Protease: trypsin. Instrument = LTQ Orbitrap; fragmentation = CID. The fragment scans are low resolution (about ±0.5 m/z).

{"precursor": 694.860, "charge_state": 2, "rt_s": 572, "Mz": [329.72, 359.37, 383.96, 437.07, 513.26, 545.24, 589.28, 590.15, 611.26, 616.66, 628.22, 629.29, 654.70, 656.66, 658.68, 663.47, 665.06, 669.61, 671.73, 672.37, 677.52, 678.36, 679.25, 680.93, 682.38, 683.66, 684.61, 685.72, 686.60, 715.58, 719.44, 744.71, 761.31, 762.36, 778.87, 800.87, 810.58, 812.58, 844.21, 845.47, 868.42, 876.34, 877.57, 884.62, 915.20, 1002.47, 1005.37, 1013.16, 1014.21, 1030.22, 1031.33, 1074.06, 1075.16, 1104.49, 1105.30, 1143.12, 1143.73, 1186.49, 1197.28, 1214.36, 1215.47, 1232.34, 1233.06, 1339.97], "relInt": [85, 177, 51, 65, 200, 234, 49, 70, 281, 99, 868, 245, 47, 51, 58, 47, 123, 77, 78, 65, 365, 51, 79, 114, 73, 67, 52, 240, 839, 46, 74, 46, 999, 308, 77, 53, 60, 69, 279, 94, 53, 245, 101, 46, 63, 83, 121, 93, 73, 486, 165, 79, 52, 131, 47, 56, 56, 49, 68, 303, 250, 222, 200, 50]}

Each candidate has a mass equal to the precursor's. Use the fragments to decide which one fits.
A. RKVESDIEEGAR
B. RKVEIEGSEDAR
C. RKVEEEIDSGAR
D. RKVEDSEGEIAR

Answer: D
b and y ions matched in the spectrum: 10 for A, 10 for B, 10 for C and 16 for D.

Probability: 0.99
Assigned peaks: y3+ (359.37), b4+ (513.26), y5+ (545.24), b5-NH3+ (611.26), y11++ (616.66), b5+ (628.22), b5+ isotope (629.29), p-H2O++ (685.72), p-NH3++ (686.60), y7+ (761.31), y7+ isotope (762.36), b7+ (844.21), y8+ (876.34), a9+ (1002.47), y9+ (1005.37), b9+ (1030.22), b9+ isotope (1031.33), y10+ (1104.49), y10+ isotope (1105.30), a11+ (1186.49), b11+ (1214.36), b11+ isotope (1215.47), y11+ (1232.34)